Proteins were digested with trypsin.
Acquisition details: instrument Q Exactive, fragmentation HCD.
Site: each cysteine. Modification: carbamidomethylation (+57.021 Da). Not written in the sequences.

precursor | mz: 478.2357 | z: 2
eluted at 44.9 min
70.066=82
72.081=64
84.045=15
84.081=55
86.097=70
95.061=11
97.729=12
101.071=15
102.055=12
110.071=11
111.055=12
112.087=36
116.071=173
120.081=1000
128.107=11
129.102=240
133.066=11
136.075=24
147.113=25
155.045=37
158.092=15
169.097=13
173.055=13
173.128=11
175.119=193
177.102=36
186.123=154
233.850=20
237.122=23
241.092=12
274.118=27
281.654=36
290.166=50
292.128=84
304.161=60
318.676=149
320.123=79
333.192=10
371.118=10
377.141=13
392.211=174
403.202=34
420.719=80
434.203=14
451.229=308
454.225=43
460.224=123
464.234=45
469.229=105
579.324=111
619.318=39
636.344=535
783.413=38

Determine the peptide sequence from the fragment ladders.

For precursor m/z 478.2357 and charge 2+: neutral mass 954.457 Da.

For the y series, read from the C-terminus and start from water plus a proton (19.018):
y1 175.119: +156.101 = R
y2 304.161: +129.042 = E
y3 451.229: +147.068 = F
y4 579.324: +128.095 = K
y5 636.344: +57.020 = G
y6 783.413: +147.069 = F
The last y ion falls 172.05 short of MH+, which corresponds to possibly D + G

b series | from N-terminus | start H+ (1.007):
b2 173.055: +172.048 = possibly D + G
b3 320.123: +147.068 = F
b4 377.141: +57.018 = G

Together the steps give [gap 172.048]FGKFER, with each open stretch written as its mass.

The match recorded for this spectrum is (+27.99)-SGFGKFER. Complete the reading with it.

- (+27.99)-SG: calculated 172.048, observed 172.048
Its calculated mass is 954.456 Da, and the precursor gives 954.457.

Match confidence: 85%
Fragment matches:
imm E-18	84.045
imm K-17	84.081
imm E	102.055
imm R-17	112.087
imm F	120.081
b2-18	155.045
y1-17	158.092
b2	173.055
y1	175.119
internal-GK	186.123
y4-17^2	281.654
y4^2	290.166
a3	292.128
y2	304.161
y5^2	318.676
b3	320.123
internal-FGK	333.192
b4	377.141
y6^2	392.211
y7^2	420.719
y3-17	434.203
y3	451.229
precursor-18^2	469.229
y4	579.324
y5-17	619.318
y5	636.344
y6	783.413